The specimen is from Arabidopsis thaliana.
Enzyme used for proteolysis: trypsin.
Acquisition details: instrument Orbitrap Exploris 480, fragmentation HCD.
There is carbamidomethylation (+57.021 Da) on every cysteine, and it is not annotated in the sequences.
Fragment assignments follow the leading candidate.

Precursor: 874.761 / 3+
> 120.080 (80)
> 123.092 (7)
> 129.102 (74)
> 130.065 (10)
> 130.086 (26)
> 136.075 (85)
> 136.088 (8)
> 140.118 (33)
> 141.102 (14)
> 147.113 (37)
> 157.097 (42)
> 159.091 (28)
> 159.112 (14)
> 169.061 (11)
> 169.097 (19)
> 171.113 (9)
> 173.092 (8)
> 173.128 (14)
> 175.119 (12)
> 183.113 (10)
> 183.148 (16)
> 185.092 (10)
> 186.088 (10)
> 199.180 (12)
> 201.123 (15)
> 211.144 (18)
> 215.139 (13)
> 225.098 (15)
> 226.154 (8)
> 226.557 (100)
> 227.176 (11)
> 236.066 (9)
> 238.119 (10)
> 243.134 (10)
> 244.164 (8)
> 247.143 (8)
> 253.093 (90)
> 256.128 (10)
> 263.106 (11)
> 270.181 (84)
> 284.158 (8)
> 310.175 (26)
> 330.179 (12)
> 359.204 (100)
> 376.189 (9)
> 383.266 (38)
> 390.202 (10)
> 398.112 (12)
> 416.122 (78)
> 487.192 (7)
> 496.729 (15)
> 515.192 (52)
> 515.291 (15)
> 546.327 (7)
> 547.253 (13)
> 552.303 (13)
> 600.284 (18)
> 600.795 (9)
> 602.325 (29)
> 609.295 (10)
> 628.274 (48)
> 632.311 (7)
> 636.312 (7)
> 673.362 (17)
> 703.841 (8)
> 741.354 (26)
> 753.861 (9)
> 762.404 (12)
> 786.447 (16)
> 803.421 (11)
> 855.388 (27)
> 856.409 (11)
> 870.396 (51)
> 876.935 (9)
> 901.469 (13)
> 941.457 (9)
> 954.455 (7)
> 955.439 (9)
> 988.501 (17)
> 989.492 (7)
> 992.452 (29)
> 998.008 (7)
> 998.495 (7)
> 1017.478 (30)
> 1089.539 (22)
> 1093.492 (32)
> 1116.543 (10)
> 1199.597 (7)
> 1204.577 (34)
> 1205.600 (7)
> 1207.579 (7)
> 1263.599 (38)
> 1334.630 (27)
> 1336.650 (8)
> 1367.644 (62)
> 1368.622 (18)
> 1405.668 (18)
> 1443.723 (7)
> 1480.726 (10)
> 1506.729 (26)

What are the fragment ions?
147.113 [y1 +K]; 310.175 [y2 +Y]; 552.303 [y4 +EL]; 855.388 [y7 +GMD]; 992.452 [y8 +H]; 496.729 [y8^2]; 1093.492 [y9 +T]; 547.253 [y9^2]; 1263.599 [y11 +GI]; 632.311 [y11^2]; 1334.630 [y12 +A]; 1405.668 [y13 +A]; 1506.729 [y14 +T]; 753.861 [y14^2]; 876.935 [y16^2 +FV]; 941.457 [y17^2 +E]; 998.008 [y18^2 +L]; 253.093 [b2 +DH]; 416.122 [b3 +M[Dioxidation]]; 515.192 [b4 +V]; 628.274 [b5 +L]; 741.354 [b6 +L]; 870.396 [b7 +E]; 1017.478 [b8 +F]; 1116.543 [b9 +V]; 609.295 [b10^2 +T]; 129.102 [y1-18]; 130.086 [y1-17]; 989.492 [y18-17^2]; 398.112 [b3-18]; 1199.597 [b10-18]; 600.284 [b10-18^2]; 225.098 [a2]; 487.192 [a4]; 171.113 [int. GI]; 173.092 [int. TA]; 173.128 [int. VT-28]; 183.113 [int. VT-18]; 199.180 [int. LL-28]; 201.123 [int. VT]; 215.139 [int. IT]; 227.176 [int. LL]; 243.134 [int. LE]; 247.143 [int. FV]; 263.106 [int. M[Dioxidation]V]; 376.189 [int. M[Dioxidation]VL]; 390.202 [int. LEF]; 120.080 [imm. F]; 136.075 [imm. Y]

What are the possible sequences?
DHM[Dioxidation]VLLEFVTAAGITHGMDELYK (confidence 0.90)

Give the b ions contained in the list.
b2, b3, b4, b5, b6, b7, b8, b9 and b10.

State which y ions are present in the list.
y1, y2, y4, y7, y8, y9, y11, y12, y13, y14, y16, y17 and y18.

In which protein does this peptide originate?
Green fluorescent protein (GFP, P42212, Aequorea victoria), residues 216 to 238.

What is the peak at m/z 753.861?
m/z 753.861 = y14^2; the last 14 residues (TAAGITHGMDELYK), charge 2+.